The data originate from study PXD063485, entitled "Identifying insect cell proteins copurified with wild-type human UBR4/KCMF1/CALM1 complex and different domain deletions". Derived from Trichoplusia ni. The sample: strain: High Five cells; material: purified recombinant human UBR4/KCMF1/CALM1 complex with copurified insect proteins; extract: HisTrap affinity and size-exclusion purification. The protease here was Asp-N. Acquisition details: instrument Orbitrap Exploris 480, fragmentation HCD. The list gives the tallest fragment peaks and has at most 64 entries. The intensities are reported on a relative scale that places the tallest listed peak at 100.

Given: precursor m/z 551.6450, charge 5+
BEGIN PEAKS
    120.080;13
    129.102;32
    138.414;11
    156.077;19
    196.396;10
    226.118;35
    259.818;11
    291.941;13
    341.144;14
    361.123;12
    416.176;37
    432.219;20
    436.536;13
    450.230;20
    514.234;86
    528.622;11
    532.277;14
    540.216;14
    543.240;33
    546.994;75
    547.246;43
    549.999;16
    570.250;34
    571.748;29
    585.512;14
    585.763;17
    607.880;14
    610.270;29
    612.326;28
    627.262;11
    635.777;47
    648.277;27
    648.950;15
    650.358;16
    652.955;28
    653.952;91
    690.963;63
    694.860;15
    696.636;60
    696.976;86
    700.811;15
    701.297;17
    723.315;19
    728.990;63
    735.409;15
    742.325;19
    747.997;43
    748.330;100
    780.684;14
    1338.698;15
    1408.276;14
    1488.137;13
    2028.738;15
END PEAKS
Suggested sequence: DKDGPGPQWRSEMQDYERSGREM [fairly high]
Chemical formula: C113H172N36O41S2 | Mass error: -1.3 ppm | Intensity explained: 49% | Backbone bonds with an ion: 9 of 22 | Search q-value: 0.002 | Organism: Trichoplusia ni | Residues the ladder does not order: D1-G4, W9-E12, Y16-M23
Ion assignments:
BEGIN PEAKS
    120.080;13 n/a
    129.102;32 n/a
    138.414;11 n/a
    156.077;19 n/a
    196.396;10 n/a
    226.118;35 b_2-H2O
    259.818;11 n/a
    291.941;13 n/a
    341.144;14 b_3-H2O
    361.123;12 n/a
    416.176;37 b_4
    432.219;20 n/a
    436.536;13 n/a
    450.230;20 n/a
    514.234;86 y_8^2+
    528.622;11 n/a
    532.277;14 n/a
    540.216;14 n/a
    543.240;33 n/a
    546.994;75 n/a
    547.246;43 n/a
    549.999;16 n/a
    570.250;34 b_6
    571.748;29 y_9^2+
    585.512;14 n/a
    585.763;17 n/a
    607.880;14 n/a
    610.270;29 n/a
    612.326;28 n/a
    627.262;11 y_10-NH3^2+
    635.777;47 y_10^2+
    648.277;27 n/a
    648.950;15 n/a
    650.358;16 n/a
    652.955;28 n/a
    653.952;91 y_15^3+
    690.963;63 n/a
    694.860;15 n/a
    696.636;60 y_16^3+
    696.976;86 y_16^3+ 13C
    700.811;15 n/a
    701.297;17 y_11^2+
    723.315;19 n/a
    728.990;63 y_17^3+
    735.409;15 n/a
    742.325;19 n/a
    747.997;43 y_18^3+
    748.330;100 y_18^3+ 13C
    780.684;14 n/a
    1338.698;15 n/a
    1408.276;14 n/a
    1488.137;13 n/a
    2028.738;15 n/a
END PEAKS